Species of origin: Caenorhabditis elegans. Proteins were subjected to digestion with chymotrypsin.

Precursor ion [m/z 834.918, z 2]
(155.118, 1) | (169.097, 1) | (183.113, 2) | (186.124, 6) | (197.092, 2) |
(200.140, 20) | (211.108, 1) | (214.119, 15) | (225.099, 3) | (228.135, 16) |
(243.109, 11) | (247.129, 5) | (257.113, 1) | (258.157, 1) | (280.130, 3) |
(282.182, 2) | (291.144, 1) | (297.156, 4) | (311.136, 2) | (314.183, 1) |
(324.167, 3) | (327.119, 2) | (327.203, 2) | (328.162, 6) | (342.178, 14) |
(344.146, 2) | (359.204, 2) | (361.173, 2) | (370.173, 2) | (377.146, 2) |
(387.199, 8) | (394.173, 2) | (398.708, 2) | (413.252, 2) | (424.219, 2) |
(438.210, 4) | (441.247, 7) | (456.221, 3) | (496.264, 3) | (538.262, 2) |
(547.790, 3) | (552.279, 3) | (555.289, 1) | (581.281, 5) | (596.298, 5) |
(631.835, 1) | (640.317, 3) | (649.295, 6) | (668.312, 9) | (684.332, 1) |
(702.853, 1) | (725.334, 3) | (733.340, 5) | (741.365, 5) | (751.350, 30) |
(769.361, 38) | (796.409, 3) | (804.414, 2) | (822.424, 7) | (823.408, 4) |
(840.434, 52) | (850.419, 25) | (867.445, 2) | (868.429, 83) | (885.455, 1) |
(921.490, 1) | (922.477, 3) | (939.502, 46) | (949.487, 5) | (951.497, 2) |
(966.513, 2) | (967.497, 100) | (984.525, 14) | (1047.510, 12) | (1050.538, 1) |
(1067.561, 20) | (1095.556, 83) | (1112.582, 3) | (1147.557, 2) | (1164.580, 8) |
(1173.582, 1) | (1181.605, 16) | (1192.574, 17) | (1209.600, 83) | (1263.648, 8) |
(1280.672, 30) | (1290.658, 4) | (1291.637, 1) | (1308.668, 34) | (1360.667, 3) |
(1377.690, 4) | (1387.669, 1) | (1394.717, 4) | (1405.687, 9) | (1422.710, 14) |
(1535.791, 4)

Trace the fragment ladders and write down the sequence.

Precursor m/z 834.918, charge 2+, neutral mass 1667.821 Da.

b series read N-terminus first; origin at a proton (1.007):
b2 258.157: +257.150 = a gap (could be E + K, or R + T, in either order)
b3 387.199: +129.042 = E
b5 581.281: +194.082 = a gap (could be G + H, in either order)
b6 668.312: +87.031 = S
b7 769.361: +101.049 = T
b8 868.429: +99.068 = V
b9 967.497: +99.068 = V
b10 1095.556: +128.059 = Q
b11 1209.600: +114.044 = N
b12 1308.668: +99.068 = V
b13 1422.710: +114.042 = N
b14 1535.791: +113.081 = L/I
Subtract the last b ion from the whole peptide (MH+, less water): 115.03 = D

These singly charged ions give only part of the sequence: [257.150 Da]E[194.082 Da]STVVQNVNLD. L = Leu or Ile.

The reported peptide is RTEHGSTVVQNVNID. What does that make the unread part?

RT weighs 257.149, for the gap of 257.150.
HG weighs 194.080, for the gap of 194.082.
The peptide's calculated mass is 1667.823 Da.

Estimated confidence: 99%
Ion assignments: {"247.129": "y2 +ID", "361.173": "y3 +N", "258.157": "b2 +RT", "387.199": "b3 +E", "581.281": "b5 +HG", "668.312": "b6 +S", "769.361": "b7 +T", "868.429": "b8 +V", "967.497": "b9 +V", "1095.556": "b10 +Q", "1209.600": "b11 +N", "1308.668": "b12 +V", "1422.710": "b13 +N", "1535.791": "b14 +I", "344.146": "y3-NH3", "684.332": "y6-H2O", "370.173": "b3-NH3", "751.350": "b7-H2O", "850.419": "b8-H2O", "949.487": "b9-H2O", "1192.574": "b11-NH3", "596.298": "b11-H2O++", "1290.658": "b12-H2O", "1291.637": "b12-NH3", "1405.687": "b13-NH3", "702.853": "b13-H2O++", "359.204": "a3", "640.317": "a6", "741.365": "a7", "840.434": "a8", "939.502": "a9", "1067.561": "a10", "1181.605": "a11", "1280.672": "a12", "1394.717": "a13", "186.124": "int. NV-CO", "200.140": "int. VQ-CO", "214.119": "int. NV", "228.135": "int. VQ", "243.109": "int. QN", "327.203": "int. VVQ", "328.162": "int. NVN", "342.178": "int. VQN", "441.247": "int. VVQN", "456.221": "int. QNVN"}